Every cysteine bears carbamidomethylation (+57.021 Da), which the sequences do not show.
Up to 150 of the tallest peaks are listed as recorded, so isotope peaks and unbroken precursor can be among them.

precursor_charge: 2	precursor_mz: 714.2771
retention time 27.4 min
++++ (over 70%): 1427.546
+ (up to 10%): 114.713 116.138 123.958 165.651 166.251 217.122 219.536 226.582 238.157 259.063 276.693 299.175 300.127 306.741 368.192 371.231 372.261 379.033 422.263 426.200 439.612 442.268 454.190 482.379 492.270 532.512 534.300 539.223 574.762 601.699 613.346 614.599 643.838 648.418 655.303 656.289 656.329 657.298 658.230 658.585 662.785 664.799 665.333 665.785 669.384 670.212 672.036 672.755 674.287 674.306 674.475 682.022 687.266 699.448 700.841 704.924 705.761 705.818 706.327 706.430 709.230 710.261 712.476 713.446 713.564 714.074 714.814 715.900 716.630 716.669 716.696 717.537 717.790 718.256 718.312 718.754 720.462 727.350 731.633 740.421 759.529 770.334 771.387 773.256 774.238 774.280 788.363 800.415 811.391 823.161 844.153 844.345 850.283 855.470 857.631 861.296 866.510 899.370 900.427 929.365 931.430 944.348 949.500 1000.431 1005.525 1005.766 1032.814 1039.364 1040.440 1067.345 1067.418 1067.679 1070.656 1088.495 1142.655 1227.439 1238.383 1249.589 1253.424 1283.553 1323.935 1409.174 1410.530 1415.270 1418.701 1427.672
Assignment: RY(+79.97)EEDMYWR
Confidence: 60%
Lower-ranked matches: -
Precursor neutral mass: 1426.540 Da
Peak labels:
655.303	y4
658.230	b4
705.761	precursor-NH3++
770.334	y5
773.256	b5
899.370	y6
1039.364	a7
1067.345	b7
1253.424	b8
1427.546	precursor

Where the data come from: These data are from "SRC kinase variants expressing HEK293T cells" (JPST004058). Sample source (organism): Homo sapiens. Recorded for this sample: strain: HEK293T; material: cell lysate; extract: TiO2 phosphopeptide enrichment. For digestion, trypsin was used.